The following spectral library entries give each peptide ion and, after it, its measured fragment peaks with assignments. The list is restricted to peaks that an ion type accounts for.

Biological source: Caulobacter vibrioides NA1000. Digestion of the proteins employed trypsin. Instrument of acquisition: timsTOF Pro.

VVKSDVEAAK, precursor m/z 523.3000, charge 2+
228.172|46 [int. VK]
300.155|45 [int. VEA]
302.137|45 [int. SDV]
371.191|62 [int. VEAA]
400.222|41 [y4-H2O+]
415.719|103 [y8-NH3++]
418.236|125 [y4+]
431.178|96 [int. SDVE]
473.761|68 [y9++]
499.284|39 [y5-H2O+]
517.293|175 [y5+]
632.327|163 [y6+]
701.352|209 [y7-H2O+]
719.358|858 [y7+]
847.454|999 [y8+]
946.513|46 [y9+]
Estimated probability: 99%

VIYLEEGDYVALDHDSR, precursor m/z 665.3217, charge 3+
249.161|142 [int. IY-CO]
262.149|214 [y2+]
277.154|209 [int. IY]
376.222|251 [b3+]
377.179|121 [y3+]
514.237|384 [y4+]
624.288|230 [y11++]
629.263|365 [y5+]
742.346|417 [y6+]
813.385|977 [y7+]
912.457|298 [y8+]
1075.520|234 [y9+]
1190.546|137 [y10+]
1247.567|388 [y11+]
1376.610|398 [y12+]
1487.645|255 [y13-H2O+]
1505.650|665 [y13+]
1600.731|81 [y14-H2O+]
1618.736|516 [y14+]
1763.785|112 [y15-H2O+]
1781.800|999 [y15+]
1894.886|95 [y16+]
Estimated probability: 99%